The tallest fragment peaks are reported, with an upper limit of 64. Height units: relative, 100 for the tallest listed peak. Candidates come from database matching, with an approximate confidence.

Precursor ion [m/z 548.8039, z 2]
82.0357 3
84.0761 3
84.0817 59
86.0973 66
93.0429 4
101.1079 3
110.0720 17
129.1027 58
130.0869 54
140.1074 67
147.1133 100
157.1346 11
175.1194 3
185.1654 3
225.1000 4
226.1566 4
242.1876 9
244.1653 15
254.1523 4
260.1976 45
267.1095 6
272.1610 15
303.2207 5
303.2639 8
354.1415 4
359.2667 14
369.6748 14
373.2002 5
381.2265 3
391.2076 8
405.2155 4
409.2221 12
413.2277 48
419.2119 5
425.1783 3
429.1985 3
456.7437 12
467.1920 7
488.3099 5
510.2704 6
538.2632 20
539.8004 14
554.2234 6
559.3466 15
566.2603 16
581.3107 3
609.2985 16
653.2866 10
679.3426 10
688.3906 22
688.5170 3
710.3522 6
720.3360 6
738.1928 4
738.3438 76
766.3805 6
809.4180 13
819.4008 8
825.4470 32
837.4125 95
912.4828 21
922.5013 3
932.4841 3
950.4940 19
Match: K(prop)SHEAEVLK
Posterior probability: 0.50
Also possible: (prop)-KSHEAEVLK (confidence 0.35)
Positional isomers that this scan does not fully resolve.
What each peak is (best match): 84.0817 = Imm-K-NH3, 86.0973 = Imm-L/I, 101.1079 = Imm-K, 110.0720 = Imm-H, 129.1027 = y(1)-H2O, 130.0869 = y(1)-NH3, 147.1133 = y(1), 157.1346 = a(1), 225.1000 = internal-SH, 242.1876 = y(2)-H2O, 244.1653 = a(2), 254.1523 = b(2)-H2O, 260.1976 = y(2), 267.1095 = internal-HE, 272.1610 = b(2), 354.1415 = internal-SHE, 359.2667 = y(3), 369.6748 = b(6)²⁺, 381.2265 = a(3), 391.2076 = b(3)-H2O, 409.2221 = b(3), 413.2277 = y(7)²⁺, 419.2119 = b(7)²⁺, 425.1783 = internal-SHEA, 429.1985 = internal-EAEV, 456.7437 = y(8)²⁺, 467.1920 = internal-HEAE, 488.3099 = y(4), 510.2704 = a(4), 538.2632 = b(4), 539.8004 = parent-H2O²⁺, 559.3466 = y(5), 609.2985 = b(5), 688.3906 = y(6), 710.3522 = a(6), 720.3360 = b(6)-H2O, 738.3438 = b(6), 809.4180 = a(7), 819.4008 = b(7)-H2O, 825.4470 = y(7), 837.4125 = b(7), 912.4828 = y(8), 922.5013 = a(8), 932.4841 = b(8)-H2O, 950.4940 = b(8)

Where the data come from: The sample derives from Homo sapiens. The study asks how pediatric glioma histone H3.3 mutations (K27M, G34R, G34V) affect histone modifications alongside aberrant DNA repair. U2OS cells expressing SNAP-tagged wild-type or mutant H3.3 were extracted, and histone bands were profiled for post-translational modifications by label-free LC-MS/MS, with solvent blanks included. The sample: strain: U2OS; material: cells (histone gel bands from total extract). Enzyme: trypsin. Which instrument and fragmentation? Q Exactive HF and HCD.